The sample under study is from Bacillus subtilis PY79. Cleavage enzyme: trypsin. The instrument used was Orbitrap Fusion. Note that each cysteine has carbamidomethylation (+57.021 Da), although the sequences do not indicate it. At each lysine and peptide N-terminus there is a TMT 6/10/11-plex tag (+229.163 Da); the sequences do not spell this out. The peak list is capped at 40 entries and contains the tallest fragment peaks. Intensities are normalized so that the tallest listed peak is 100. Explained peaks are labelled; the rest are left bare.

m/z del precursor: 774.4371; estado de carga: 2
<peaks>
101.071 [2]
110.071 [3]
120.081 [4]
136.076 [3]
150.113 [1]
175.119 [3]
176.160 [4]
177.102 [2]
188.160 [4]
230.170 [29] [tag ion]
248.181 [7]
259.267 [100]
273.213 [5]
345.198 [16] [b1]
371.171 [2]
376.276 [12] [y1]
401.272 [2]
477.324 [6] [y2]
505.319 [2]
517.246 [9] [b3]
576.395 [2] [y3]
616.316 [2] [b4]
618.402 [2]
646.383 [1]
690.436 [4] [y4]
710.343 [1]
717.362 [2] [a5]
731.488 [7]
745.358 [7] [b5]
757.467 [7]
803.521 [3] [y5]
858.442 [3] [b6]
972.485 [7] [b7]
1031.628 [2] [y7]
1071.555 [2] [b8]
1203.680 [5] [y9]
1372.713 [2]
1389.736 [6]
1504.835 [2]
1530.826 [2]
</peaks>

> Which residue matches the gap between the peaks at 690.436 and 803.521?
Gap 113.085: leucine or isoleucine (L/I), residue mass 113.084.

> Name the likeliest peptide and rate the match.
N[Deamidated]GDVELNVTK
Chance of being right: 99%

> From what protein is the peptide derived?
Uncharacterized protein YpmS (ypmS, P54179), residues 106 to 115.

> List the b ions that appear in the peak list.
b1, b3, b4, b5, b6, b7 and b8.